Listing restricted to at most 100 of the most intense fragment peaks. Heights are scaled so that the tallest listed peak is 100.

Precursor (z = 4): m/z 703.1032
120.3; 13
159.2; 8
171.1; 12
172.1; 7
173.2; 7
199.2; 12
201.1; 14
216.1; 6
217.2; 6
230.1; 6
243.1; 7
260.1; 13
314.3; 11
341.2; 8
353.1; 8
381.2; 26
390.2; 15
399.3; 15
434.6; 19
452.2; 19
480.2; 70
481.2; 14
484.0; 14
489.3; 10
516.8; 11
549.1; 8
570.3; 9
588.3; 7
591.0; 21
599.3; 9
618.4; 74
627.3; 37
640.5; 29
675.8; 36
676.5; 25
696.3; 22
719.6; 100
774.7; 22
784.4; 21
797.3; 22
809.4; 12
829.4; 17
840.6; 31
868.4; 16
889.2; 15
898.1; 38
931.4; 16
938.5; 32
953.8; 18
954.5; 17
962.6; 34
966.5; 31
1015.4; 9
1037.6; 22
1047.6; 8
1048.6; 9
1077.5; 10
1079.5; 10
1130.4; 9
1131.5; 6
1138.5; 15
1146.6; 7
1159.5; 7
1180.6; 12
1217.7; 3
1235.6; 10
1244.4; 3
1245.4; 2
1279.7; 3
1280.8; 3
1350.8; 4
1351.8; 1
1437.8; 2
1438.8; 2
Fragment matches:
- y4, 489.3
- y7 +VLQ, 829.4
- y8 +H, 966.5
- y8(2+), 484.0
- y9 +I, 1079.5
- y10 +T, 1180.6
- y10(2+), 591.0
- y11 +V, 1279.7
- y11(2+), 640.5
- y12 +A, 1350.8
- y12(2+), 675.8
- y13 +S, 1437.8
- y13(2+), 719.6
- y15(2+) +NQ, 840.6
- y16(2+) +D, 898.1
- y17(2+) +E, 962.6
- y19(2+) +TA, 1048.6
- b3 +[+27.9949]-HSQ, 381.2
- b4 +V, 480.2
- b5 +F, 627.3
- b5(2+), 314.3
- b9, 1015.4
- b10 +D, 1130.4
- b11 +N, 1244.4
- b6-18, 696.3
- b7-18, 797.3
- b8-18, 868.4
- a3, 353.1
- a4, 452.2
- b21(3+) or y14-18(2+), 774.7
- b4 isotope, 481.2
- b10 isotope, 1131.5
- b11 isotope, 1245.4
- y11 isotope, 1280.8
- y12 isotope, 1351.8
- y13 isotope, 1438.8
Peptide candidates:
1. [+27.9949]-HSQVFSTAEDNQSAVTIHVLQGERK (possible)
2. HS[+27.9949]QVFSTAEDNQSAVTIHVLQGERK (unlikely)
Observed mass: 2808.384 Da

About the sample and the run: Cleaved with trypsin. The instrument in this experiment was Orbitrap Fusion; ions were fragmented by HCD. Fragment masses are of low resolution, good to about 0.5 m/z.